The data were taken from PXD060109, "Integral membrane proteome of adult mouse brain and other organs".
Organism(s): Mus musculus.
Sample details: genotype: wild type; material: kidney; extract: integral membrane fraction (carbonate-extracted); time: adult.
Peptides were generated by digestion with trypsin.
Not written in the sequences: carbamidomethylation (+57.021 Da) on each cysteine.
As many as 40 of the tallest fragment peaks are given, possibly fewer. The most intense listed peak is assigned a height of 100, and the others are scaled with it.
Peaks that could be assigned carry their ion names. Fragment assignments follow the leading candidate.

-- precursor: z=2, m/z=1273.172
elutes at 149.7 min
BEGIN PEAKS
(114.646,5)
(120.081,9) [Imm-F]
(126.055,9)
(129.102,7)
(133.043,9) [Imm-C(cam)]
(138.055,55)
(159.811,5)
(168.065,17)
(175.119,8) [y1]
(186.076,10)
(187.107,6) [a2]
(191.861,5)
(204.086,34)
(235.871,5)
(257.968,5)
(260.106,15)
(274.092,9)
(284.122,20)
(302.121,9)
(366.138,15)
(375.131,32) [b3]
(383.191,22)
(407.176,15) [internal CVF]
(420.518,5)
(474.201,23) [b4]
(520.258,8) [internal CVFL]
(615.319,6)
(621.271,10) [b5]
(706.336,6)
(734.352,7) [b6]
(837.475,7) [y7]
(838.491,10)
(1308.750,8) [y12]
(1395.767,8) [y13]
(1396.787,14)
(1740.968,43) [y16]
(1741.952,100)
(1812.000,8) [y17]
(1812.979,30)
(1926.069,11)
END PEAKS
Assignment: DVCVFLAPTFSGLTSISTFLLTR 0.90
Mods: only the fixed ones; Molecular formula: C117H185N27O34S; Explained intensity: 32%; Backbone bonds with an ion: 9 of 22; Protein match: Dolichyl-diphosphooligosaccharide--protein glycosyltransferase subunit STT3B (Stt3b, Q3TDQ1); Taxon: Mus musculus